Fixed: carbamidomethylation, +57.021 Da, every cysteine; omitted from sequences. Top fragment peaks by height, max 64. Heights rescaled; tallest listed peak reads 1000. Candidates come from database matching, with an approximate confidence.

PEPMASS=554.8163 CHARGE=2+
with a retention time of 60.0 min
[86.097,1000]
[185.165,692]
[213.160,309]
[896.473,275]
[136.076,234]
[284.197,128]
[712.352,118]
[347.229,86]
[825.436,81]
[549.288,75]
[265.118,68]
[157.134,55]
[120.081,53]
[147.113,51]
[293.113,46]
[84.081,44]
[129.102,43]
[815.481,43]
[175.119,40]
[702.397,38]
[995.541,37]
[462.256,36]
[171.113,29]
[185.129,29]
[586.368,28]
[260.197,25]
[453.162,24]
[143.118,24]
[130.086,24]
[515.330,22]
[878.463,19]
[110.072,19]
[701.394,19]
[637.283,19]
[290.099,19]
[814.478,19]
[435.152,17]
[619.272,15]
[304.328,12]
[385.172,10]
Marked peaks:
m/z 84.081: Imm-K-NH3
m/z 86.097: Imm-L/I
m/z 129.102: y1-H2O
m/z 130.086: y1-NH3
m/z 136.076: Imm-Y
m/z 143.118: internal-VA-CO
m/z 147.113: y1
m/z 157.134: internal-AL-CO
m/z 171.113: internal-VA
m/z 185.129: internal-AL
m/z 185.165: a2
m/z 213.160: b2
m/z 260.197: y2
m/z 284.197: b3
m/z 290.099: internal-SDS
m/z 347.229: y3
m/z 453.162: internal-YSDS
m/z 462.256: y4
m/z 549.288: y5
m/z 712.352: y6
m/z 825.436: y7
m/z 878.463: y8-H2O
m/z 896.473: y8
m/z 995.541: y9
Candidate sequences:
1) IVALYSDSLK	near certain, 99%
PTMs: none | Formula: C51H85N11O16 | Theoretical neutral mass: 1107.6176 Da | Precursor mass error: +0.4 ppm | Backbone bonds with an ion: 9 of 9 | Neutral mass: 1107.618 Da

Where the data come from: The protease used was trypsin. The experiment used Q Exactive as its mass spectrometer.